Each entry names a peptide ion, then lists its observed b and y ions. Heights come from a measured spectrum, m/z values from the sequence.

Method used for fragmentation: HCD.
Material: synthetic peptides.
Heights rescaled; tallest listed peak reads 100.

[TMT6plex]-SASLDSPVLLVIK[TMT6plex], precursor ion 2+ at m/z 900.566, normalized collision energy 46
317.202;42% b1
376.276;42% y1
388.239;34% b2
475.271;54% b3
489.360;28% y2
588.355;15% b4
588.428;10% y3
701.512;8% y4
703.382;100% b5
790.414;52% b6
814.596;5% y5
887.467;13% b7
986.536;29% b8
1099.620;12% b9
1212.704;3% b10

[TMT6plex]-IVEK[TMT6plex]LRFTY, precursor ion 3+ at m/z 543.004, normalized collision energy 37
182.081;28% y1
283.129;19% y2
343.254;32% b1
442.323;25% b2
464.815;100% b4++
521.357;40% b5++
528.824;21% y6++
571.365;24% b3
586.298;6% y4
593.345;10% y7++
642.879;56% y8++
1185.683;4% y7
1284.751;8% y8

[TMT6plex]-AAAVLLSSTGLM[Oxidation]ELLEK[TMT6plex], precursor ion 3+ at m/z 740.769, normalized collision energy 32
301.207;2% b1
372.244;3% b2
376.276;74% y1
443.282;9% b3
505.318;100% y2
560.828;2% y7++
618.402;96% y3
639.862;2% y9++
655.434;65% b5
731.486;45% y4
768.518;55% b6
855.550;38% b7
860.529;43% y5
942.582;9% b8
1007.564;21% y6
1043.630;6% b9
1100.651;14% b10
1120.649;4% y7
1177.670;9% y8
1213.735;20% b11
1278.718;3% y9
1360.771;2% b12
1365.750;2% y10

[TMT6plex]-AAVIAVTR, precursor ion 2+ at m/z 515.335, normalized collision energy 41
175.119;86% y1
276.167;11% y2
301.207;30% b1
365.235;2% y7++
372.244;47% b2
375.235;6% y3
446.272;11% y4
471.313;100% b3
559.356;13% y5
584.397;92% b4
655.434;97% b5
658.425;11% y6
729.462;24% y7
754.502;16% b6

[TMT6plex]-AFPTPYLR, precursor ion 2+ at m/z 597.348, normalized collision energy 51
175.119;69% y1
288.203;8% y2
301.207;88% b1
448.276;100% b2
451.266;3% y3
545.328;7% b3
548.319;13% y4
646.376;16% b4
746.420;4% y6

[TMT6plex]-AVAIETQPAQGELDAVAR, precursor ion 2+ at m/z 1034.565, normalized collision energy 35
175.119;24% y1
246.156;7% y2
301.207;70% b1
345.224;4% y3
400.276;70% b2
416.262;100% y4
471.313;100% b3
531.289;8% y5
563.796;1% y11++
584.397;50% b4
644.373;17% y6
713.440;50% b5
773.415;2% y7
814.487;27% b6
830.437;15% y8
942.546;47% b7
958.495;6% y9
1029.532;7% y10
1039.599;2% b8
1110.636;8% b9
1126.585;81% y11
1254.644;14% y12
1295.716;2% b11
1355.691;37% y13
1424.758;3% b12
1484.734;36% y14
1537.842;1% b13
1597.818;21% y15
1652.869;5% b14
1668.855;30% y16
1723.906;2% b15
1767.924;15% y17
1822.975;1% b16

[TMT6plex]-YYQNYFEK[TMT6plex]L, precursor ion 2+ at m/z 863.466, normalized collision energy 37
393.234;100% b1
489.360;49% y2
556.297;39% b2
618.402;25% y3
684.355;28% b3
765.471;26% y4
797.919;12% b8++
798.398;40% b4
928.534;14% y5
961.462;20% b5
1042.577;15% y6
1108.530;12% b6
1170.636;9% y7
1237.573;14% b7
1333.699;12% y8

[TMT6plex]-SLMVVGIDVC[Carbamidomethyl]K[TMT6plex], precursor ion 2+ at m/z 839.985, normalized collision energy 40
317.202;54% b1
376.276;39% y1
430.286;67% b2
536.306;32% y2
561.327;100% b3
635.375;37% y3
660.395;59% b4
750.402;20% y4
759.464;23% b5
816.485;21% b6
863.486;5% y5
920.507;28% y6
929.569;4% b7
1019.576;17% y7
1044.596;14% b8
1118.644;7% y8
1143.665;2% b9
1249.685;4% y9
1362.769;1% y10

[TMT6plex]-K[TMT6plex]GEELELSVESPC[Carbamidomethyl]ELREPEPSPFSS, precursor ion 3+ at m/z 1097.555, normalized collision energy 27
193.082;2% y2
340.150;2% y3
387.250;3% b3++
437.203;45% y4
451.771;5% b4++
508.313;5% b5++
524.235;3% y5
572.834;23% b6++
587.428;2% b1
621.288;40% y6
629.376;33% b7++
672.892;44% b8++
722.427;37% b9++
750.330;1% y7
786.948;100% b10++
816.372;23% y14++
830.464;99% b11++
847.383;15% y8
859.888;11% y15++
878.990;1% b12++
902.535;1% b4
924.409;2% y16++
959.006;4% b13++
976.426;4% y9
1015.619;1% b5
1017.460;1% y18++
1023.527;11% b14++
1080.069;11% b15++
1132.527;11% y10
1144.661;4% b6
1158.120;11% b16++
1222.641;18% b17++
1245.611;5% y11
1257.745;4% b7
1271.167;1% b18++
1335.688;25% b19++
1344.777;3% b8
1374.654;2% y12
1427.731;13% b21++
1443.846;2% b9
1534.684;1% y13
1572.889;4% b10
1631.737;11% y14
1659.921;3% b11
1718.769;5% y15
1847.812;2% y16

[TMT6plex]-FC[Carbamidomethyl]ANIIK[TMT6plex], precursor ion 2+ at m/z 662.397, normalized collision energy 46
376.276;55% y1
377.239;53% b1
394.266;4% y5++
489.360;34% y2
537.269;57% b2
602.444;10% y3
608.306;38% b3
716.487;5% y4
722.349;100% b4
787.524;3% y5
835.433;12% b5
947.555;4% y6
948.517;3% b6

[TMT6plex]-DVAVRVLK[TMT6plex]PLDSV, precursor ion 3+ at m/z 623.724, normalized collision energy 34
345.197;62% b1
385.740;75% b5++
435.274;12% b6++
444.266;25% b2
515.303;50% b3
530.282;75% y5
614.371;37% b4
713.453;37% y11++
718.971;12% b9++
762.987;100% y12++
833.027;25% b11++
887.540;25% y6
1000.624;12% y7

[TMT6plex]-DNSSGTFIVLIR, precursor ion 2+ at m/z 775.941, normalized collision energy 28
175.119;100% y1
288.203;8% y2
345.197;55% b1
401.287;12% y3
459.240;21% b2
500.355;8% y4
546.272;15% b3
613.440;6% y5
633.304;9% b4
760.508;5% y6
791.373;13% b6
861.556;3% y7
918.577;7% y8
938.442;19% b7
1005.609;10% y9
1051.526;18% b8
1092.641;9% y10
1150.594;20% b9
1206.684;19% y11
1263.678;14% b10
1376.762;12% b11

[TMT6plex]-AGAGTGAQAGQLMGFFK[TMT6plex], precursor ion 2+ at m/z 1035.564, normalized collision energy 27
301.207;33% b1
358.229;13% b2
376.276;100% y1
429.266;40% b3
486.287;20% b4
523.344;53% y2
587.335;40% b5
644.357;13% b6
670.413;20% y3
715.394;33% b7
727.434;67% y4
843.452;40% b8
858.474;40% y5
885.464;20% y16++
914.489;47% b9
1099.569;27% b11
1156.639;33% y8
1212.653;27% b12
1227.676;33% y9
1343.694;20% b13
1355.734;13% y10
1400.715;13% b14
1547.784;13% b15